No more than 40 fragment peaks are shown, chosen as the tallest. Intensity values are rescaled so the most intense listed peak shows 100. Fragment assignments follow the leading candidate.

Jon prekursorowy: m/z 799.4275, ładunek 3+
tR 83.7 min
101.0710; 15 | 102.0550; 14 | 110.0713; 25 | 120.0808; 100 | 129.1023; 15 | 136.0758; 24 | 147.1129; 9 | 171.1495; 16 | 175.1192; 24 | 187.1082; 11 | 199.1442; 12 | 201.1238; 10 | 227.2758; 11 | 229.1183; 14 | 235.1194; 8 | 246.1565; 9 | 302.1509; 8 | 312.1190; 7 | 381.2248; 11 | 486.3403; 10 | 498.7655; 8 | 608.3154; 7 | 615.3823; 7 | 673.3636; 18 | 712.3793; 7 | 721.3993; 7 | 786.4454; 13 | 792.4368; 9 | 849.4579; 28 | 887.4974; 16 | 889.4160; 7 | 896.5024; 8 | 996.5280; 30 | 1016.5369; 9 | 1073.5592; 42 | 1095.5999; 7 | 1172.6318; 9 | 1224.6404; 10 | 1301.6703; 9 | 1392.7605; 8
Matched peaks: 175.1192 (y1 +R); 246.1565 (y2 +A); 673.3636 (y6); 786.4454 (y7 +L); 887.4974 (y8 +T); 1016.5369 (y9 +E); 1073.5592 (y10 +G); 1172.6318 (y11 +V); 1301.6703 (y12 +E); 608.3154 (b6); 721.3993 (b7 +L); 792.4368 (b8 +A); 849.4579 (b9 +G); 996.5280 (b10 +F); 498.7655 (b10²⁺); 1095.5999 (b11 +V); 1224.6404 (b12 +E); 201.1238 (internal-TV); 229.1183 (internal-VE); 101.0710 (immonium Q); 102.0550 (immonium E); 110.0713 (immonium H); 120.0808 (immonium F)
Proposed peptide: NGVHTVLAGFVEVGETLEQAVAR [99%]
PTMs: none
Molecular formula: C105H170N30O34
Mass error: +4.6 ppm
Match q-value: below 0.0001
Precursor neutral mass: 2395.261 Da

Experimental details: Proteins were proteolysed with trypsin. Acquired with HCD fragmentation.